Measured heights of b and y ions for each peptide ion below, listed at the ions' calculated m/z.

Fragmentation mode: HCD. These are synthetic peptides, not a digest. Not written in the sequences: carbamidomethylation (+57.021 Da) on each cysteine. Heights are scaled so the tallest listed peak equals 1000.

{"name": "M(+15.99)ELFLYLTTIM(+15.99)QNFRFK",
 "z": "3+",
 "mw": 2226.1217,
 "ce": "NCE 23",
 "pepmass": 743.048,
 "peaks": [[147.113,51,"y1"],[277.085,393,"b2"],[390.169,426,"b3"],[537.238,78,"b4"],[550.289,25,"y8^2"],[650.322,73,"b5"],[651.337,97,"y10^2"],[707.879,140,"y11^2"],[789.411,541,"y12^2"],[845.953,494,"y13^2"],[919.487,1000,"y14^2"],[967.481,31,"b15^2"],[976.029,628,"y15^2"],[986.488,34,"y7"],[1040.550,119,"y16^2"],[1099.572,34,"y8"],[1200.619,32,"y9"],[1301.667,26,"y10"]]}

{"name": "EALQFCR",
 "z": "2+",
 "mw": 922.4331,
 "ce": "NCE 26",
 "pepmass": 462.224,
 "peaks": [[175.119,131,"y1"],[201.087,235,"b2"],[305.642,69,"y4^2"],[314.171,27,"b3"],[335.150,239,"y2"],[362.184,122,"y5^2"],[397.703,7,"y6^2"],[442.230,12,"b4"],[482.218,1000,"y3"],[589.298,9,"b5"],[610.277,770,"y4"],[723.361,333,"y5"],[794.398,43,"y6"]]}

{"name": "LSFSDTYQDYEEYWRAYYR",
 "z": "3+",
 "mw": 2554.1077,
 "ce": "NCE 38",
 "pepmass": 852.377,
 "peaks": [[175.119,455,"y1"],[201.123,241,"b2"],[338.182,82,"y2"],[457.735,25,"y6^2"],[501.246,93,"y3"],[539.267,195,"y7^2"],[572.283,205,"y4"],[603.788,235,"y8^2"],[668.309,95,"y9^2"],[728.384,22,"y5"],[749.841,1000,"y10^2"],[807.355,243,"y11^2"],[871.384,290,"y12^2"],[914.463,51,"y6"],[952.916,315,"y13^2"],[1003.439,458,"y14^2"],[1060.953,184,"y15^2"],[1077.526,21,"y7"],[1104.469,251,"y16^2"],[1178.003,76,"y17^2"],[1206.569,24,"y8"],[1221.519,109,"y18^2"]]}

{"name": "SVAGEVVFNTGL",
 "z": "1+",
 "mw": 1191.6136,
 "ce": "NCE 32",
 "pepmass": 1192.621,
 "peaks": [[132.102,21,"y1"],[187.108,154,"b2"],[189.123,32,"y2"],[258.145,174,"b3"],[290.171,198,"y3"],[315.166,148,"b4"],[404.214,99,"y4"],[444.209,1000,"b5"],[543.277,893,"b6"],[551.282,86,"y5"],[642.346,170,"b7"],[650.351,64,"y6"],[903.457,34,"b9"],[1004.505,48,"b10"]]}

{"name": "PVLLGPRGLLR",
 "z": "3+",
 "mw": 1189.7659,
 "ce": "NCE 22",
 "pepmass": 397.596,
 "peaks": [[175.119,12,"y1"],[197.128,119,"b2"],[288.203,1,"y2"],[307.708,1,"y5^2"],[310.213,30,"b3"],[356.235,5,"y6^2"],[367.240,2,"b7^2"],[384.746,79,"y7^2"],[423.297,7,"b4"],[441.288,150,"y8^2"],[452.292,2,"b9^2"],[458.309,5,"y4"],[480.318,3,"b5"],[497.830,1000,"y9^2"],[508.834,2,"b10^2"],[547.364,433,"y10^2"]]}

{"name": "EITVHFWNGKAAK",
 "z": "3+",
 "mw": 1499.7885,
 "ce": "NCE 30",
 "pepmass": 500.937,
 "peaks": [[147.113,628,"y1"],[218.150,105,"y2"],[243.134,166,"b2"],[289.187,177,"y3"],[417.282,63,"y4"],[461.251,151,"y8^2"],[474.303,228,"y5"],[529.780,1000,"y9^2"],[579.314,235,"y10^2"],[588.346,237,"y6"],[629.838,908,"y11^2"],[677.849,189,"b12^2"],[686.380,120,"y12^2"],[774.426,379,"y7"],[921.494,247,"y8"]]}

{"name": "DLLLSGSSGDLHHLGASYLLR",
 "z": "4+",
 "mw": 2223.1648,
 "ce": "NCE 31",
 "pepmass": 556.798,
 "peaks": [[175.119,135,"y1"],[229.118,714,"b2"],[288.203,66,"y2"],[342.202,239,"b3"],[401.287,73,"y3"],[513.607,68,"y14^3"],[515.296,117,"y9^2"],[525.271,20,"b16^3"],[542.618,69,"y15^3"],[583.825,101,"y10^2"],[590.636,146,"y17^3"],[640.367,164,"y11^2"],[651.382,80,"y5"],[697.881,62,"y12^2"],[722.420,132,"y6"],[726.391,223,"y13^2"],[769.907,364,"y14^2"],[779.441,433,"y7"],[813.423,203,"y15^2"],[841.934,490,"y16^2"],[885.450,1000,"y17^2"],[892.525,243,"y8"],[941.992,71,"y18^2"],[1029.584,241,"y9"],[1166.643,39,"y10"]]}

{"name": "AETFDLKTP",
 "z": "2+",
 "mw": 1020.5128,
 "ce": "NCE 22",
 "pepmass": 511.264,
 "peaks": [[116.071,858,"y1"],[201.087,677,"b2"],[217.118,319,"y2"],[302.135,218,"b3"],[345.213,103,"y3"],[411.224,231,"y7^2"],[449.203,49,"b4"],[453.732,55,"b8^2"],[458.297,66,"y4"],[564.230,65,"b5"],[573.324,285,"y5"],[677.314,156,"b6"],[720.393,247,"y6"],[805.409,226,"b7"],[821.440,715,"y7"],[906.457,1000,"b8"]]}

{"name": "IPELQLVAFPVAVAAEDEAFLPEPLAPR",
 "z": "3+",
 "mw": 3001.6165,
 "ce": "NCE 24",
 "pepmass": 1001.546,
 "peaks": [[272.172,177,"y2"],[340.187,15,"b3"],[343.209,95,"y3"],[446.766,18,"y8^2"],[553.346,182,"y5"],[581.329,27,"b5"],[682.388,21,"y6"],[694.413,27,"b6"],[779.441,1000,"y7"],[793.482,98,"b7"],[864.519,122,"b8"],[892.525,286,"y8"],[1011.587,272,"b9"],[1039.594,225,"y9"],[1110.631,82,"y10"],[1207.708,74,"b11"],[1239.673,33,"y11"],[1278.746,78,"b12"],[1354.700,44,"y12"],[1377.814,135,"b13"],[1448.851,56,"b14"],[1483.743,30,"y13"],[1519.888,28,"b15"],[1554.780,24,"y14"],[1625.817,22,"y15"]]}

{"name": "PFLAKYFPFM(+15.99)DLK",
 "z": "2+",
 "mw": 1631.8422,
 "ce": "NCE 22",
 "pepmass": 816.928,
 "peaks": [[147.113,202,"y1"],[245.128,451,"b2"],[260.197,578,"y2"],[358.213,661,"b3"],[375.224,86,"y3"],[429.250,561,"b4"],[557.345,658,"b5"],[687.334,211,"b11^2"],[694.868,448,"y11^2"],[720.408,438,"b6"],[743.876,281,"b12^2"],[766.380,812,"y6"],[768.402,219,"y12^2"],[867.476,620,"b7"],[913.449,535,"y7"],[1076.512,1000,"y8"],[1204.607,429,"y9"],[1258.633,85,"b10"],[1275.644,367,"y10"],[1373.660,381,"b11"],[1486.744,70,"b12"]]}

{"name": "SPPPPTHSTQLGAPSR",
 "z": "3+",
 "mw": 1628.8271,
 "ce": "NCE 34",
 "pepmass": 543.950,
 "peaks": [[175.119,80,"y1"],[185.092,229,"b2"],[244.135,7,"y5^2"],[282.145,34,"b3"],[359.204,53,"y3"],[430.241,13,"y4"],[487.262,156,"y5"],[527.275,73,"y10^2"],[577.799,31,"y11^2"],[600.346,90,"y6"],[626.326,179,"y12^2"],[674.852,1000,"y13^2"],[723.378,508,"y14^2"],[728.405,37,"y7"],[829.453,76,"y8"],[916.485,123,"y9"],[1053.544,51,"y10"],[1154.591,53,"y11"],[1251.644,175,"y12"],[1348.697,14,"y13"]]}